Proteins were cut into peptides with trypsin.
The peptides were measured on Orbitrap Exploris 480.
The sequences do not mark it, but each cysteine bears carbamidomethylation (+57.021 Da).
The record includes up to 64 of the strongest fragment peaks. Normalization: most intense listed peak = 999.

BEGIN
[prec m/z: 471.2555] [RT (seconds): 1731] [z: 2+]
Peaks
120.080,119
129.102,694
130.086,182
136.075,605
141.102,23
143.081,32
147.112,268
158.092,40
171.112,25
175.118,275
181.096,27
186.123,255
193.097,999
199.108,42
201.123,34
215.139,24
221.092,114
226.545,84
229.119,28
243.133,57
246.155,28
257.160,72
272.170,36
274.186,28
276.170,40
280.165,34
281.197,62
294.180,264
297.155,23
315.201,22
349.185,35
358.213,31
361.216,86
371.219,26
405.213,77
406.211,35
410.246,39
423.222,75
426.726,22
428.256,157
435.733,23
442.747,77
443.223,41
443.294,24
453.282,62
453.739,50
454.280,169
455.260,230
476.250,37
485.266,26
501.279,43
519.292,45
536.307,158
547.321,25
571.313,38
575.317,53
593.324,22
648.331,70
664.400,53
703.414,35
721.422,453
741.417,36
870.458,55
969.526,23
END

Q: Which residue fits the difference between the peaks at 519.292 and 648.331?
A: Measured gap 129.039 versus residue mass 129.043: a match to glutamate (E).

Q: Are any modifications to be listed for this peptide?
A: No modifications to list.

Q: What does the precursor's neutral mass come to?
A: By the relation M = (m/z − 1.00728) × 2, M is 940.496 Da.

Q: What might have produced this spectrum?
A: GYGKIEFK
Confidence: 90%

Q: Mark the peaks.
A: {"immonium F": 120.080, "y1-H2O+": 129.102, "y1-NH3+": 130.086, "immonium Y": 136.075, "y1+": 147.112, "int(GK)": 186.123, "a2+": 193.097, "int(IE-CO)": 215.139, "b2+": 221.092, "int(IE)": 243.133, "y2-H2O+": 276.170, "y2+": 294.180, "int(YGK)": 349.185, "y6++": 361.216, "y3-H2O+": 405.213, "b4+": 406.211, "y3+": 423.222, "y7++": 442.747, "b5-H2O+": 501.279, "b5+": 519.292, "y4+": 536.307, "b6+": 648.331, "y5+": 664.400, "y6-H2O+": 703.414, "y6+": 721.422}

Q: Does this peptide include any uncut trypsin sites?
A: n = 1; after K4.

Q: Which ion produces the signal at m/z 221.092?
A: m/z 221.092: b2+, the first 2 residues (GY), charge 1+.

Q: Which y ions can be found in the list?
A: y1, y2, y3, y4, y5, y6 and y7.